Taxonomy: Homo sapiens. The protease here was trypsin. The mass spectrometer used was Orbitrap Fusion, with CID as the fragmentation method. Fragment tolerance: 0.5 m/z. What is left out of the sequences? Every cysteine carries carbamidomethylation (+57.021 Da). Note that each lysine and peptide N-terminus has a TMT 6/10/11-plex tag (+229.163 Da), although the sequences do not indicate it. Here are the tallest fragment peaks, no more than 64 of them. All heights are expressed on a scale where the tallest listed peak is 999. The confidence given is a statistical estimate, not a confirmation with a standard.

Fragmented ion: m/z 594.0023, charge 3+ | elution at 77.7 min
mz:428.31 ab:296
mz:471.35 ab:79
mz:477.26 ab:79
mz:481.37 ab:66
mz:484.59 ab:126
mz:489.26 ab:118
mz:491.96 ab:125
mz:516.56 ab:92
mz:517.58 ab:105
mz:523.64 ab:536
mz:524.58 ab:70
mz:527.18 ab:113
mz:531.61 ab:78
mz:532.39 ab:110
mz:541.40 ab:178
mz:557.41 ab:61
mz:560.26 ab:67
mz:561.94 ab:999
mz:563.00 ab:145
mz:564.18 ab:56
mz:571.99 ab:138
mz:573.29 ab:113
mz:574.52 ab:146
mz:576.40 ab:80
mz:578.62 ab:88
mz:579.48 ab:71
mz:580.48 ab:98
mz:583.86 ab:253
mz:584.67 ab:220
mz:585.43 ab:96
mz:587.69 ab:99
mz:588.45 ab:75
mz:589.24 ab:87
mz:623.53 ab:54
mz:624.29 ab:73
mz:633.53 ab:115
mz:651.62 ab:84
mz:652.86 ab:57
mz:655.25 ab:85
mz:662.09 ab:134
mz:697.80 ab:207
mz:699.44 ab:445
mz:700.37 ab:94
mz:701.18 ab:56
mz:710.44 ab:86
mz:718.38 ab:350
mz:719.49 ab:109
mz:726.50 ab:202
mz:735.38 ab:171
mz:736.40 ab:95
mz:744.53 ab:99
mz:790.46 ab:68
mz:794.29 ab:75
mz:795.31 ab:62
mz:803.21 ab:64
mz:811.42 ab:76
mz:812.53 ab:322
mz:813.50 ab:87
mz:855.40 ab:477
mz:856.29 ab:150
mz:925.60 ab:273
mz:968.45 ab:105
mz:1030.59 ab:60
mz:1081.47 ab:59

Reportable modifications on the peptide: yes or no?
No.

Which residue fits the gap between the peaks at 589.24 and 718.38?
Observed 129.14, residue mass 129.04, matched to glutamate (E).

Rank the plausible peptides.
* TASPIILHENNVSR [99%]

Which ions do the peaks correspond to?
y5 589.24, y6 718.38, y7 855.40, y7^2 428.31, y8 968.45, y9 1081.47, y9^2 541.40, b3 489.26, b5 699.44, b6 812.53, b7 925.60, b11^2 710.44, b3-H2O 471.35, y6 13C 719.49, b6 13C 813.50, y7 13C 856.29

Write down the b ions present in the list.
b3, b5, b6, b7 and b11.